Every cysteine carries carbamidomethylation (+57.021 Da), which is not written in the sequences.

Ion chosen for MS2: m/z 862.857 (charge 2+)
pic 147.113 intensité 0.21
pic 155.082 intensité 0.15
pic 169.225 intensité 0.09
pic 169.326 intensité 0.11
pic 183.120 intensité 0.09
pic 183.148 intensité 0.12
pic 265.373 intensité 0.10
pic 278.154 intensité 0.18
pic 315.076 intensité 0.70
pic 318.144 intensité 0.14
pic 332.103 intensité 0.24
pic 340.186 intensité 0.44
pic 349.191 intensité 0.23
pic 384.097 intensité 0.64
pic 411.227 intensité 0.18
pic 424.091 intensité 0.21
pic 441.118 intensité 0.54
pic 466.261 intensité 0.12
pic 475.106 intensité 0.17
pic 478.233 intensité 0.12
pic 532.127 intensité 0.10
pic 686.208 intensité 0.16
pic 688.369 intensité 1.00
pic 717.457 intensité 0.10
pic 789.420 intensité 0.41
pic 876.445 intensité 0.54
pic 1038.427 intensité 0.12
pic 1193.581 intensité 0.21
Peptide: CGN(-17.03)CGPGYSTPLEAMK
Certainty: favoured
Other candidates: none close
Precursor neutral mass: 1723.699 Da
Peak identities:
y1: 147.113
internal GP: 155.082
y2: 278.154
b3: 315.076
internal PGY: 318.144
internal PLE: 340.186
y3: 349.191
internal PLEA: 411.227
b4: 475.106
y4: 478.233
b5: 532.127
b7: 686.208
y6: 688.369
y7: 789.420
y8: 876.445
y11: 1193.581

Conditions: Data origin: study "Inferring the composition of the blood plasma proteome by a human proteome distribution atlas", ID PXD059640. Derived from Homo sapiens. The enzyme used for digestion was trypsin. How were the spectra acquired? On Q Exactive, using HCD.